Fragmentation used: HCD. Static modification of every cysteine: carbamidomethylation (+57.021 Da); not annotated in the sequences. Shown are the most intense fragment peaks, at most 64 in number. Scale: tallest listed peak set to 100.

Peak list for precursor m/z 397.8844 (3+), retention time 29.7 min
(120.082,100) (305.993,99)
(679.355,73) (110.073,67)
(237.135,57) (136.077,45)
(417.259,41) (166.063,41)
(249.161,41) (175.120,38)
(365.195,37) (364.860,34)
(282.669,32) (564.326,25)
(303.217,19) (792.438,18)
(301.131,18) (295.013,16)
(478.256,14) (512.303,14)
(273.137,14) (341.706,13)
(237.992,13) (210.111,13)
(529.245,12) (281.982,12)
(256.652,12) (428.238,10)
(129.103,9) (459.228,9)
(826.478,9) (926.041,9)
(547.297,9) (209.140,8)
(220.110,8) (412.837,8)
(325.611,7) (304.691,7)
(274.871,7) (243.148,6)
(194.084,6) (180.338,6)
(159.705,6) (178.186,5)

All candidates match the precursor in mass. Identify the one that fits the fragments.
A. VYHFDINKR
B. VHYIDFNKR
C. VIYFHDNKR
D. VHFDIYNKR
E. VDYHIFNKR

B, peptide VHYIDFNKR.

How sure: almost certain
Peak annotations: 110.073 = H immonium, 120.082 = F immonium, 136.077 = Y immonium, 175.120 = y1, 209.140 = a2, 237.135 = b2, 243.148 = internal NK, 273.137 = internal HY-CO, 282.669 = y4 2+, 301.131 = internal HY, 303.217 = y2, 364.860 = y8 3+, 365.195 = y8 3+ isotope, 417.259 = y3, 478.256 = y7 2+, 529.245 = internal HYID, 547.297 = y4-NH3, 564.326 = y4, 679.355 = y5, 792.438 = y6